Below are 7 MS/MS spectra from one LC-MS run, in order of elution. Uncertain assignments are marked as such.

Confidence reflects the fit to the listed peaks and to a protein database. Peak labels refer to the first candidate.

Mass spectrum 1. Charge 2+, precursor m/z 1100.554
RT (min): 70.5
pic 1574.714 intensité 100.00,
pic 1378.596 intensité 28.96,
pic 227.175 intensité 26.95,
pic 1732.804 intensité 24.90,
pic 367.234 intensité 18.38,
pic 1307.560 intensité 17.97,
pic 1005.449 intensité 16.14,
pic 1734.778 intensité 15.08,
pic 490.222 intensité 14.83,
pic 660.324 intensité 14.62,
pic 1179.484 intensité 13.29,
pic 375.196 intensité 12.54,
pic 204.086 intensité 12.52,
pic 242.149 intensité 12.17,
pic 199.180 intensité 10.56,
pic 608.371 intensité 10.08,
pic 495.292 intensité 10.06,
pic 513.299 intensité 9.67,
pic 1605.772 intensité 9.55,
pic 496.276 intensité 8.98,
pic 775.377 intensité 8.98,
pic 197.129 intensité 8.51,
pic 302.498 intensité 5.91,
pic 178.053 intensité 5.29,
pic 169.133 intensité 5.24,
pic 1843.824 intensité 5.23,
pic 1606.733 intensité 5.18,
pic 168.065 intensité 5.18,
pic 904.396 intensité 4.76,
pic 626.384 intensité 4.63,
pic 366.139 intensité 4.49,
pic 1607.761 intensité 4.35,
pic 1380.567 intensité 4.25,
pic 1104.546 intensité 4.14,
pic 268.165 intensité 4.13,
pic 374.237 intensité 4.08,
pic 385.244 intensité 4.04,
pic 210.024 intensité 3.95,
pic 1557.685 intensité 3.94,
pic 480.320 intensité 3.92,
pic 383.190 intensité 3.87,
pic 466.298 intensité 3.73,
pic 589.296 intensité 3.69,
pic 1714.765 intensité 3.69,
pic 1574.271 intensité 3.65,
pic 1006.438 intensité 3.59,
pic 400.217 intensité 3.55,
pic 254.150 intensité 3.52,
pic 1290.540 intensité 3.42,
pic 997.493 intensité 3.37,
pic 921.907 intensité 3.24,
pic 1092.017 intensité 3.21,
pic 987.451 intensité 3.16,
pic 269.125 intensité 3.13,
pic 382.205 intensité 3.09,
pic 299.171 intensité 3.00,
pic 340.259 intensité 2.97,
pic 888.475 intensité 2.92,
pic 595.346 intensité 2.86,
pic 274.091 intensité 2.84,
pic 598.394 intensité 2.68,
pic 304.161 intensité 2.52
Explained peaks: a2 (169.133), b2 (197.129), b4 (367.234), y4 (374.237), b5 (466.298), b6 (595.346), y9 (888.475), b10 (997.493), y11 (1104.546), y16 (1605.772), y17 (1734.778)
Leading candidate: VPVAVQ[Deamidated]GEDTVQ[Deamidated]SLTQGDGVAK - 0.85
Modified residues: deamidation on Q6 and deamidation on Q12 | Chemical formula: C93H154N24O37 | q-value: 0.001 | Protein's organism: Homo sapiens | Observed mass: 2199.093 Da

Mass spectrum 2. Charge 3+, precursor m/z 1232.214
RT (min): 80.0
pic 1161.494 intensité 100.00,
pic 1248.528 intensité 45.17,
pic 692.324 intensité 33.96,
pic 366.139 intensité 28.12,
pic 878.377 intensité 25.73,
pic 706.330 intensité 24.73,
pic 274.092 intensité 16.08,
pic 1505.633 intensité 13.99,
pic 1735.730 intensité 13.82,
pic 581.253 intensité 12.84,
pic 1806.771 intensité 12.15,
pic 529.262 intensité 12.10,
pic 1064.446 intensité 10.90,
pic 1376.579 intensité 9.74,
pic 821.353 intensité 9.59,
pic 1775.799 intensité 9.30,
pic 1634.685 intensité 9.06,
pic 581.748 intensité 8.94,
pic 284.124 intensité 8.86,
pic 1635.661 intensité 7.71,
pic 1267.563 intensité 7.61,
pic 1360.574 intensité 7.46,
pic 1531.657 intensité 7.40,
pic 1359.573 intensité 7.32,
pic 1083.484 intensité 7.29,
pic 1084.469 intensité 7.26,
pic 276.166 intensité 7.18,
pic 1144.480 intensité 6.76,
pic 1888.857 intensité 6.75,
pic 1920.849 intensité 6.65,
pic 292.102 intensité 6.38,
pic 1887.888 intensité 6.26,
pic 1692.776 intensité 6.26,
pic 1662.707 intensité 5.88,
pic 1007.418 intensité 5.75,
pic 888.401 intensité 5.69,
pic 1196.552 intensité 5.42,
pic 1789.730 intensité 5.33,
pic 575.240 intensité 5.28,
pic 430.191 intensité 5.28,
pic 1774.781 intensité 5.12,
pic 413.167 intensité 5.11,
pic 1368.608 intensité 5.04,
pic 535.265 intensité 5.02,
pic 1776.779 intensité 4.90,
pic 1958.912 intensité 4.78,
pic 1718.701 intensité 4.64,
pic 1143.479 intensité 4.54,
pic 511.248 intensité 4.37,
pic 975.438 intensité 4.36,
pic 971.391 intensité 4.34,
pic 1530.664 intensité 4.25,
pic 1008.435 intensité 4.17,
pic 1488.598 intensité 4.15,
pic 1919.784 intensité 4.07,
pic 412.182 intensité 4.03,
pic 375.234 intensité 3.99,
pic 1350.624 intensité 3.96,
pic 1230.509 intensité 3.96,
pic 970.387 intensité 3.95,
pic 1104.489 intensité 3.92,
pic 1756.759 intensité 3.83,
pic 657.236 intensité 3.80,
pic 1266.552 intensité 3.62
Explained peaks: y2 (276.166), int. PGE (284.124), y3 (375.234), b4-H2O (412.182), b4-NH3 (413.167), b4 (430.191), b5-H2O (511.248), b5 (529.262), y4 (535.265), y11 2+ (581.253), b6 (692.324), y6 (706.330), y7 (821.353), y8 (878.377), b15 2+ (888.401), b9 (975.438), y9 (1007.418), y19-NH3 2+ (1008.435), y10 (1064.446), b10 (1104.489), y11-H2O (1143.479), y11-NH3 (1144.480), y11 (1161.494), y12-H2O (1230.509), y12 (1248.528), b11 (1267.563), y13-NH3 (1359.573), y24 2+ (1360.574), b12 (1368.608), y13 (1376.579), y14-NH3 (1488.598), y14 (1505.633), b13 (1531.657), y15 (1634.685), b14 (1662.707), y16-NH3 (1718.701), y16 (1735.730), b15 (1775.799), y17-NH3 (1789.730), y17 (1806.771), b16 (1888.857)
Leading candidate: ADDKVYPGEQ[Deamidated]YTYMLLATEEQSPGEGDGNC[Carbamidomethyl]VTR - 0.95
Modified residues: deamidation on Q10 and carbamidomethylation on C30 | Chemical formula: C156H236N40O60S2 | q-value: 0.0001 | Protein's organism: Homo sapiens | Observed mass: 3693.620 Da

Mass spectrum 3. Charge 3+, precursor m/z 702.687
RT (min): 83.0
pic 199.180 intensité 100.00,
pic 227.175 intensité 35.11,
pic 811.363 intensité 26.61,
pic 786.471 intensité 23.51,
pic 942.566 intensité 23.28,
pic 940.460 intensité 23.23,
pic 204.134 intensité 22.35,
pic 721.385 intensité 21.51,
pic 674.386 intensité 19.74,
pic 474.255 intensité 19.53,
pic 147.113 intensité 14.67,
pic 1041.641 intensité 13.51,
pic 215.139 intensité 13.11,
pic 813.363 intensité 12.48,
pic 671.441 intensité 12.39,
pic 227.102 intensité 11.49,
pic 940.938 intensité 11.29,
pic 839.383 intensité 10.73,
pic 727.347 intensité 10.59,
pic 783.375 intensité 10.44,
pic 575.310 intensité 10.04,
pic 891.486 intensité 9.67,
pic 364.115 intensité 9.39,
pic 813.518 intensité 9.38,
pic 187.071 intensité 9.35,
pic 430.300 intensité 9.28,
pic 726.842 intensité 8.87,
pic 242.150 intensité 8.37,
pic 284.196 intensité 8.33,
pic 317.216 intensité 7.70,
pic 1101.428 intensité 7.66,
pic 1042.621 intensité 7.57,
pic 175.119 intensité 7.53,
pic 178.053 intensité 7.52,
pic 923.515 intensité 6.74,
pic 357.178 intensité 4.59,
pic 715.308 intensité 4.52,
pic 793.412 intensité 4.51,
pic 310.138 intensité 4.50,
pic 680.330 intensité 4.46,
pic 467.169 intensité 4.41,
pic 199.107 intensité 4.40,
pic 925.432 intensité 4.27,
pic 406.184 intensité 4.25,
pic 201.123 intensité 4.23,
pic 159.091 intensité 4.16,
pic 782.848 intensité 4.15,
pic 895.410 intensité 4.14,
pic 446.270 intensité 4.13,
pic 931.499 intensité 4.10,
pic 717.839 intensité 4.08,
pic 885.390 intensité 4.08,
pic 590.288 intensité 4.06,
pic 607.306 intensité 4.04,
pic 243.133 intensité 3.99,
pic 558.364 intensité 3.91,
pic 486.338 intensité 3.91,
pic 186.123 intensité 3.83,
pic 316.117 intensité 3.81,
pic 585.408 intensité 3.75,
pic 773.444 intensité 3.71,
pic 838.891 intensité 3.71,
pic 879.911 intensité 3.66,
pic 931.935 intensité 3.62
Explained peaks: y1 (147.113), y2-H2O (186.123), a2 (199.180), int. SL (201.123), y2 (204.134), int. EL-CO (215.139), b2 (227.175), int. LQ (242.150), int. EL (243.133), b3 (284.196), y3 (317.216), int. DLQ (357.178), y4 (430.300), y5 (558.364), y6 (671.441), y7 (786.471), b15 2+ (838.891), b16 2+ (895.410), y8 (923.515), y17-NH3 2+ (931.935), y17 2+ (940.460)
Leading candidate: ILGEELGFASLHDLQLLGK plus an iron(III) ion in place of three protons (+52.911 Da), site not determined - 0.90
Protein's organism: Homo sapiens | Observed mass: 2105.039 Da

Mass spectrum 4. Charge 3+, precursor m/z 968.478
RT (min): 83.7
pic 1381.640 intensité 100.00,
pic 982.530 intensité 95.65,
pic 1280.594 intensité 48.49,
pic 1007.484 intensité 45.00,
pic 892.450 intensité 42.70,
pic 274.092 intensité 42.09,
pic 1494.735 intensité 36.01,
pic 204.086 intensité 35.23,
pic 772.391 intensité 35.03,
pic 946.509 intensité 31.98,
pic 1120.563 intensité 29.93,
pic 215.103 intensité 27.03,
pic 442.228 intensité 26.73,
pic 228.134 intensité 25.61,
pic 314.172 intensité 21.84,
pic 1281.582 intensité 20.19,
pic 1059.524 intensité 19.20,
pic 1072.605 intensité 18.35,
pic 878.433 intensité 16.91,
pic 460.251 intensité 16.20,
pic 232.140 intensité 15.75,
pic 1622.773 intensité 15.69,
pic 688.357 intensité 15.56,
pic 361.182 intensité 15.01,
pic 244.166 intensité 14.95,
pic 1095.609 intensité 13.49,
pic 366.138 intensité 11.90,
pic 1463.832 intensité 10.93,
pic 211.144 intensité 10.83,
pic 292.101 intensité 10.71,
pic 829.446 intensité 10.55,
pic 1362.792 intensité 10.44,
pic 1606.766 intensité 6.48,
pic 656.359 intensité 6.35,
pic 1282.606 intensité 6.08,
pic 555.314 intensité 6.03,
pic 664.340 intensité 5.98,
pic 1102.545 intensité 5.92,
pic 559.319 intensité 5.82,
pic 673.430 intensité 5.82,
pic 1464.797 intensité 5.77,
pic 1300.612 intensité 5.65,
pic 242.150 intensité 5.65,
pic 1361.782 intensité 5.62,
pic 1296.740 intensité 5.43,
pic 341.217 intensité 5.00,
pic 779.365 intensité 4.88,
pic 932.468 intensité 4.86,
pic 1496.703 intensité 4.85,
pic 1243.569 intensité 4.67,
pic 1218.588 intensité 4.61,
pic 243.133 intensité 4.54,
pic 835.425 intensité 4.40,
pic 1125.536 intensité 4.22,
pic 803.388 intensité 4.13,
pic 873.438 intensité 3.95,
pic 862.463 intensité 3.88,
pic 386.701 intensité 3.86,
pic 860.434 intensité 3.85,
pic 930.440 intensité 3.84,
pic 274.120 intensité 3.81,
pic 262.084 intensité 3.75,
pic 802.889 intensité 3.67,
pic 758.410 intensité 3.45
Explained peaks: b2 (211.144), y14 2+ (873.438), b8 (930.440), y17-H2O 2+ (1059.524), b18 2+ (1102.545), y20 2+ (1218.588), y21 2+ (1282.606), y12-NH3 (1494.735)
Leading candidate: LPQQANDYLNSFNWERQVSHAKEK at M+1 - 0.55
Observed mass: 2902.412 Da (M+1 peak)

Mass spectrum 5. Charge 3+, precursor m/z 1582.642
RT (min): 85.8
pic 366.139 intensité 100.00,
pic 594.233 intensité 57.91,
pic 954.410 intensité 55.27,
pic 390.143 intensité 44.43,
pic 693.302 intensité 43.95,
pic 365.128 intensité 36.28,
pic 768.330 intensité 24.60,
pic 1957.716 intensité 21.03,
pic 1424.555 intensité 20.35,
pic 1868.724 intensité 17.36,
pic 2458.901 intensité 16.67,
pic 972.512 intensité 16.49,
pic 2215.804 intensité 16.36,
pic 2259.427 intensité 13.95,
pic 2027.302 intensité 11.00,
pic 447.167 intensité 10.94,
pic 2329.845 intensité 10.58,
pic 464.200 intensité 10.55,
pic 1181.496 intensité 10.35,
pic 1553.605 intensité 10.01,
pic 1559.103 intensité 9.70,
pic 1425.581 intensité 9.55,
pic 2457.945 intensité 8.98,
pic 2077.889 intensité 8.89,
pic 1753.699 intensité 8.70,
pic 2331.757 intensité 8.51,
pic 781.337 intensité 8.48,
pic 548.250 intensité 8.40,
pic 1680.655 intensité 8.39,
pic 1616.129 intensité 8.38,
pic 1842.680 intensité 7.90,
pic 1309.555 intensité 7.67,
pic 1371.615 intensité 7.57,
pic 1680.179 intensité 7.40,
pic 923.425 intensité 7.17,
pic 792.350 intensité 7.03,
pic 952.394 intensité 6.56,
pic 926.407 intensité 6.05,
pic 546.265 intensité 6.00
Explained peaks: int. FGC[Carbamidomethyl] (365.128), y3 (390.143), y4 (447.167), int. VFGC[Carbamidomethyl] (464.200), y5 (594.233), y6 (693.302), b6 (768.330), y8 (923.425), b7 (954.410), b10 (1309.555), b11 (1424.555), b12 (1553.605), b25 2+ (1616.129), b27 2+ (1680.179), b28 2+ (1753.699), b14 (1842.680), b30 2+ (1868.724), b15 (1957.716), b33 2+ (2027.302), b17 (2215.804), b18 (2329.845), b19 (2458.901)
Leading candidate: DTWVEHWPEEDEC[Carbamidomethyl]Q[Deamidated]DEENQ[Deamidated]KQC[Carbamidomethyl]QDLGAFTESMVVFGC[Carbamidomethyl]PN - 0.40; or DTWVEHWPEEDEC[Carbamidomethyl]Q[Deamidated]DEEN[Deamidated]QKQC[Carbamidomethyl]QDLGAFTESMVVFGC[Carbamidomethyl]PN - 0.15; or DTWVEHWPEEDEC[Carbamidomethyl]Q[Deamidated]DEENQKQC[Carbamidomethyl]Q[Deamidated]DLGAFTESMVVFGC[Carbamidomethyl]PN - 0.15; or DTWVEHWPEEDEC[Carbamidomethyl]Q[Deamidated]DEENQKQ[Deamidated]C[Carbamidomethyl]QDLGAFTESMVVFGC[Carbamidomethyl]PN - 0.15
Protein's organism: Homo sapiens | Observed mass: 4744.904 Da

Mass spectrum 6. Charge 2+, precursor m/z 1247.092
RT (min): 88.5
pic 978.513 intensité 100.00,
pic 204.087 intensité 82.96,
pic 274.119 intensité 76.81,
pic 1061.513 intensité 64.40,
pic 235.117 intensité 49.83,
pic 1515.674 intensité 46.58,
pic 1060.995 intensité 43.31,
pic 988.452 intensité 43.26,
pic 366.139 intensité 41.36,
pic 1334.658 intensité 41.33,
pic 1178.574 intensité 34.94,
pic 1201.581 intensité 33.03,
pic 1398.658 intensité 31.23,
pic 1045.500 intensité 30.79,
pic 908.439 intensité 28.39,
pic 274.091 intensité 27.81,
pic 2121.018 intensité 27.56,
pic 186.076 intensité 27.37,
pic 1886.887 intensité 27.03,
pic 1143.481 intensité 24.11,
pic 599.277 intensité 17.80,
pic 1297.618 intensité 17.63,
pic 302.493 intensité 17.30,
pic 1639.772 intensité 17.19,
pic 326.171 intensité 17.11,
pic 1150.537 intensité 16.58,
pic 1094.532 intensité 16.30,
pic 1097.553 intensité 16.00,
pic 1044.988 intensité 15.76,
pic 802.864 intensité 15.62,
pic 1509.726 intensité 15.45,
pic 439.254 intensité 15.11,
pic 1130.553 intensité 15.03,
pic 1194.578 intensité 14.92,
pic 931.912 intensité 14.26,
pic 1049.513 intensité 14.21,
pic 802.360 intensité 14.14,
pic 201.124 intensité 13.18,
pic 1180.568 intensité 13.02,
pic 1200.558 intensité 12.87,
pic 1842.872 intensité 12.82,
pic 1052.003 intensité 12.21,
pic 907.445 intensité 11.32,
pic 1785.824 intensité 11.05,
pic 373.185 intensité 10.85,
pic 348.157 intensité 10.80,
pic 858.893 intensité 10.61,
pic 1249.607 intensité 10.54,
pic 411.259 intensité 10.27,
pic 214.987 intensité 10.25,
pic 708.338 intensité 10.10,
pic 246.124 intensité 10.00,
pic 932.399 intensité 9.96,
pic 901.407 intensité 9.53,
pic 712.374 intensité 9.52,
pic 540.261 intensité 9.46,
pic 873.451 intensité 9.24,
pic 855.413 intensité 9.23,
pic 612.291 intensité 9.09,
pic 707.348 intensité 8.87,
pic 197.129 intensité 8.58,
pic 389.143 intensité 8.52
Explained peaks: no assignments
Leading candidate: unassigned
Observed mass: 2492.169 Da

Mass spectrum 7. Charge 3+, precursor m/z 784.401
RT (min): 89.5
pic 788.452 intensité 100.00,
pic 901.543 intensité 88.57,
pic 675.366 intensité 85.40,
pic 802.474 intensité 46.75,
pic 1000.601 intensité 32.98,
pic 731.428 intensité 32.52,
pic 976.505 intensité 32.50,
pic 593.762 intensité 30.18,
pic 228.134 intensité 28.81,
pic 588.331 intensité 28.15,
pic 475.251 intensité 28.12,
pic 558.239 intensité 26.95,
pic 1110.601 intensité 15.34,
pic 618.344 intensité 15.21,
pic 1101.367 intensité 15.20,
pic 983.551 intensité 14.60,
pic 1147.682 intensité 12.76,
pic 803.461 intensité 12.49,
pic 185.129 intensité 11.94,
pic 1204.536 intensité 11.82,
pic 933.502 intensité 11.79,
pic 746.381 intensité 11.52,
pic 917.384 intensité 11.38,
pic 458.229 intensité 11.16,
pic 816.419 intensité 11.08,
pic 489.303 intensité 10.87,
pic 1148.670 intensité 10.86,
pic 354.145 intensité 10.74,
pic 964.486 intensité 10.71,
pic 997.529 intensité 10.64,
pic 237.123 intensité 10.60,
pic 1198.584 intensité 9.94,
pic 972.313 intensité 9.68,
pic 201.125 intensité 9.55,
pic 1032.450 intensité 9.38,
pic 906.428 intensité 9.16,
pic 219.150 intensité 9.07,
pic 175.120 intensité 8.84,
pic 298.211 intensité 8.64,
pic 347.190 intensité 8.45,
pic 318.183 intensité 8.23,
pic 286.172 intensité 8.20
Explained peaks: int. AL (185.129), y2-NH3 (201.125), int. AFV (318.183), y3 (347.190), y4-NH3 (458.229), y4 (475.251), b10-H2O 2+ (558.239), y5 (588.331), b11-H2O 2+ (593.762), y6 (675.366), y7 (788.452), y8 (901.543), y9 (1000.601), b9 (1032.450), y10 (1147.682), b11 (1204.536)
Leading candidate: N[Deamidated]N[Deamidated]NEKDMALTAFVLISLQEAK - 0.20; or NN[Deamidated]N[Deamidated]EKDMALTAFVLISLQEAK - 0.10; or NN[Deamidated]NEKDMALTAFVLISLQEAK at M+1 - 0.10; or N[Deamidated]NN[Deamidated]EKDMALTAFVLISLQEAK - 0.10
Observed mass: 2350.181 Da

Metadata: The biological source of the sample is Homo sapiens. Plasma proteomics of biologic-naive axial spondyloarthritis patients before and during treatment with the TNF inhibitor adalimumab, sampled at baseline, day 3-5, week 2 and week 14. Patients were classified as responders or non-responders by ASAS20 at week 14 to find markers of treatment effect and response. The sample: material: depleted plasma; time: baseline; treatment: none (pre-treatment); clinical group: axial spondyloarthritis, non-responder. The enzyme used for digestion was trypsin. The peptides were measured on Q Exactive HF.